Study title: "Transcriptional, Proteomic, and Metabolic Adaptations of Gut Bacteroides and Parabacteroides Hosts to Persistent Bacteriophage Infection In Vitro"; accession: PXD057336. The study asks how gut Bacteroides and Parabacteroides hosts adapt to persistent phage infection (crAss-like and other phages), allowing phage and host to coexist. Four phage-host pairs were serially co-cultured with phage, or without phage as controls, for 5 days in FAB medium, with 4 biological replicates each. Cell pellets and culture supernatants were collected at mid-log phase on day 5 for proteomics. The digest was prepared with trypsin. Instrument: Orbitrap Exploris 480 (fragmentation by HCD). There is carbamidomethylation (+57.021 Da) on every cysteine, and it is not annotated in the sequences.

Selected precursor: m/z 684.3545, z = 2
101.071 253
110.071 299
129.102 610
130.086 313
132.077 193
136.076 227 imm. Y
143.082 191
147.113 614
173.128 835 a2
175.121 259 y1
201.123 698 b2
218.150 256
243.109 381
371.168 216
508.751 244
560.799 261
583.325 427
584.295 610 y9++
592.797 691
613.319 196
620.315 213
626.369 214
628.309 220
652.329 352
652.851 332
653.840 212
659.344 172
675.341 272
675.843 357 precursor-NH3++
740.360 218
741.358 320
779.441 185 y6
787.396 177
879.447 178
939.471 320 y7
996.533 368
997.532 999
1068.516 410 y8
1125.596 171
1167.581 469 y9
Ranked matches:
1. TVVECYKEAIR | 99%
Chemical formula: C59H98N16O19S
Intensity explained: 31%
Observed mass: 1366.694 Da
Residues the ladder does not order: T1-V2, Y6-I10